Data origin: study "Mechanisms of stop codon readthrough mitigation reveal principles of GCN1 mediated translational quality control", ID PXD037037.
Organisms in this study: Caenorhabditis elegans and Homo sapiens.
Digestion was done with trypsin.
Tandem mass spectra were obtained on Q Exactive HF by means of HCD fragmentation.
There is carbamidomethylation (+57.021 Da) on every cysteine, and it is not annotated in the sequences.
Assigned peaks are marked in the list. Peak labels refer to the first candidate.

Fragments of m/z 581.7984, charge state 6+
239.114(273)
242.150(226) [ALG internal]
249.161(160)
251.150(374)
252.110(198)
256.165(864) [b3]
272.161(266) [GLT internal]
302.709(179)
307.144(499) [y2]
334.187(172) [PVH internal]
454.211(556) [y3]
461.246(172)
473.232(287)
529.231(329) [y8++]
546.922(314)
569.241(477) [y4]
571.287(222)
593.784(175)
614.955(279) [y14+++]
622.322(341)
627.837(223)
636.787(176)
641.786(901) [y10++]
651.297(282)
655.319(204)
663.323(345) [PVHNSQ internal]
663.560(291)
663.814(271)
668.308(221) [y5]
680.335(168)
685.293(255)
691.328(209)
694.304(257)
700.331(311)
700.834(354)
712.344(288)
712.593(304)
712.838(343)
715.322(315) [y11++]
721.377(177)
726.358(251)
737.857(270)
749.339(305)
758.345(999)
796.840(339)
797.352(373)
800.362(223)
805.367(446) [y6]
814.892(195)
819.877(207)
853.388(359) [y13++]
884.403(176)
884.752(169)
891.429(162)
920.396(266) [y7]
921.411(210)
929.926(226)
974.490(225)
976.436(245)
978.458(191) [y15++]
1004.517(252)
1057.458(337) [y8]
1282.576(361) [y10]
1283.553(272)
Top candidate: ALALGLTPVHNSQVELHLYFPQHDHVDFCK [fairly high]
Elemental formula: C159H237N43O44S; Calculated monoisotopic mass: 3484.7350 Da; Precursor mass error: +3.4 ppm; Bond coverage: 13 of 29; Species: Caenorhabditis elegans